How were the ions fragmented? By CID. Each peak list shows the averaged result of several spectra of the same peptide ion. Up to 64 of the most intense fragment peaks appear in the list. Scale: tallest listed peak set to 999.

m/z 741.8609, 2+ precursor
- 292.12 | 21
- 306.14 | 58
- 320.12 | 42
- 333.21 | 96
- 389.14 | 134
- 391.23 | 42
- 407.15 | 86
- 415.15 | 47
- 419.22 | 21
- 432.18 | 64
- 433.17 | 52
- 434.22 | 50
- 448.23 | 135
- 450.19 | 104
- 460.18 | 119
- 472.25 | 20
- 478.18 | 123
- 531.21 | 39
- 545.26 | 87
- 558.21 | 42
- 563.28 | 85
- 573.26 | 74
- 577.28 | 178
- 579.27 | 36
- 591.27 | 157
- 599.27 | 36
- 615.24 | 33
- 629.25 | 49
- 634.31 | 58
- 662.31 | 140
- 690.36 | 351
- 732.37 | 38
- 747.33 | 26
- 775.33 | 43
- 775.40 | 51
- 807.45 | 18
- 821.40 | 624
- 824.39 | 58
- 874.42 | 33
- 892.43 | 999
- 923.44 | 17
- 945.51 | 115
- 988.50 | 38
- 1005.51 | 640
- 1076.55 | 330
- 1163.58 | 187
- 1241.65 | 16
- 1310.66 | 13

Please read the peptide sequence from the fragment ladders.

Precursor m/z = 741.8609, charge = 2+, neutral mass = 1481.707 Da.

Series: y; read from: C-terminus; start: water plus a proton (19.018):
y? 333.21: +314.19 = maybe K + W; order not shown
y? 448.23: +115.02 = D
y? 577.28: +129.05 = E
y? 690.36: +113.08 = L/I
y? 821.40: +131.04 = M
y? 892.43: +71.03 = A
y? 1005.51: +113.08 = L/I
y? 1076.55: +71.04 = A
y? 1163.58: +87.03 = S
y? 1310.66: +147.08 = F
Last y -> MH+ (whole peptide): 172.05 = maybe D + G; order not shown

b ladder as read from the N-terminus, with a proton (1.007) as the base:
b? 320.12: +319.11 = a gap of unknown composition
b? 407.15: +87.03 = S
b? 478.18: +71.03 = A
b? 591.27: +113.09 = L/I
b? 662.31: +71.04 = A

From these steps alone: <gap 172.05>FSALAMLED<gap 314.19>. I and L are not distinguished.

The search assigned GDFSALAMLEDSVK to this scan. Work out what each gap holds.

- GD: calculated 172.048, observed 172.05
- SVK: calculated 314.195, observed 314.19
Peptide mass: 1481.707 Da (calculated).

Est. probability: 0.99
What each peak is: y3 +SVK at 333.21; y4 +D at 448.23; y5 +E at 577.28; y6 +L at 690.36; y7 +M at 821.40; y8 +A at 892.43; y9 +L at 1005.51; y10 +A at 1076.55; y11 +S at 1163.58; y12 +F at 1310.66; b3 +GDF at 320.12; b4 +S at 407.15; b5 +A at 478.18; b6 +L at 591.27; b7 +A at 662.31; y8-18 at 874.42; y9-17 at 988.50; b4-18 at 389.14; b5-18 at 460.18; b6-18 at 573.26; b8-18 at 775.33; a3 at 292.12; a5 at 450.19; a6 at 563.28; a7 at 634.31; int(FSA) at 306.14; int(FSAL) at 419.22